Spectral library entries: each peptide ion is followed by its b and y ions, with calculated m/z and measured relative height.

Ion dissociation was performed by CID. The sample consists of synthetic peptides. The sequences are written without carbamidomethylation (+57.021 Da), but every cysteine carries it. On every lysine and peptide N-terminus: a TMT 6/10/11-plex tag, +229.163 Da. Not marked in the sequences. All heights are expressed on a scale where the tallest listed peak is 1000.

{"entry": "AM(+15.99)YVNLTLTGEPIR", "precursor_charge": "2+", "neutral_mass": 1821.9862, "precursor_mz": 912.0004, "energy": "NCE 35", "mass_to_charge": [301.207, 385.256, 448.243, 514.298, 557.317, 571.320, 611.306, 672.367, 688.383, 710.374, 785.452, 824.417, 886.499, 937.501, 999.583, 1038.549, 1113.626, 1151.633, 1212.695, 1252.681, 1375.758, 1438.745, 1522.793, 1648.882], "ab": [232, 768, 143, 71, 18, 428, 322, 339, 36, 303, 303, 268, 571, 214, 322, 161, 1000, 125, 625, 196, 679, 768, 214, 125], "assignment": ["b1", "y3", "b2", "y4", "y10²⁺", "y5", "b3", "y6", "y12²⁺", "b4", "y7", "b5", "y8", "b6", "y9", "b7", "y10", "b8", "y11", "b9", "y12", "b11", "y13", "b13"]}

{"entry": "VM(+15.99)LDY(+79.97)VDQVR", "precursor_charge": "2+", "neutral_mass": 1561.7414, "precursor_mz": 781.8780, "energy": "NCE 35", "mass_to_charge": [274.187, 329.239, 402.246, 476.274, 517.273, 589.358, 616.341, 617.762, 704.385, 859.371, 947.415, 974.398, 1046.483, 1087.482, 1161.510, 1234.517, 1289.569, 1388.637], "ab": [60, 300, 1000, 100, 70, 70, 50, 30, 590, 800, 110, 160, 110, 220, 870, 170, 120, 180], "assignment": ["y2", "b1", "y3", "b2", "y4", "b3", "y5", "y9²⁺", "b4", "y6", "b5", "y7", "b6", "y8", "b7", "y9", "b8", "b9"]}

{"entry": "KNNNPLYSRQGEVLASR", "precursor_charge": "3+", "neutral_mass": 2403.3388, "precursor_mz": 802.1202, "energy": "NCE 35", "mass_to_charge": [273.174, 333.188, 351.239, 408.261, 446.272, 465.282, 508.286, 513.808, 545.341, 551.802, 570.351, 587.428, 633.333, 651.882, 674.383, 689.875, 695.398, 701.471, 731.405, 738.402, 773.449, 795.423, 815.514, 837.478, 852.445, 859.463, 865.989, 909.466, 929.557, 930.510, 980.044, 1015.564, 1026.610, 1036.586, 1072.105, 1102.596, 1115.621, 1139.694, 1302.757], "ab": [10, 20, 10, 180, 30, 160, 30, 80, 150, 30, 150, 130, 40, 50, 30, 40, 60, 80, 100, 140, 230, 10, 1000, 20, 50, 100, 60, 90, 130, 420, 130, 20, 10, 100, 190, 20, 430, 30, 30], "assignment": ["y5²⁺", "y3", "b2²⁺", "b3²⁺", "y4", "b4²⁺", "y9²⁺", "b5²⁺", "y5", "y10²⁺", "b6²⁺", "b1", "y11²⁺", "b7²⁺", "y6", "y12²⁺", "b8²⁺", "b2", "y7", "y13²⁺", "b9²⁺", "y14²⁺", "b3", "b10²⁺", "y15²⁺", "y8", "b11²⁺", "y16²⁺", "b4", "b12²⁺", "b13²⁺", "y9", "b5", "b14²⁺", "b15²⁺", "y10", "b16²⁺", "b6", "b7"]}

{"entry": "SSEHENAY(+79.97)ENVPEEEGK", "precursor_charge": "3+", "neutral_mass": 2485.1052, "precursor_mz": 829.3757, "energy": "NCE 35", "mass_to_charge": [376.276, 433.297, 459.243, 562.340, 614.248, 670.336, 678.769, 691.382, 735.790, 785.325, 787.353, 799.378, 820.425, 898.372, 917.478, 962.894, 1016.546, 1027.415, 1130.589, 1569.642], "ab": [10, 50, 110, 40, 40, 10, 50, 40, 320, 1000, 20, 20, 50, 20, 640, 20, 20, 60, 10, 50], "assignment": ["y1", "y2", "y6²⁺", "y3", "b8²⁺", "b4", "b9²⁺", "y4", "b10²⁺", "b11²⁺", "y11²⁺", "b5", "y5", "b13²⁺", "y6", "b14²⁺", "y7", "b15²⁺", "y8", "b11"]}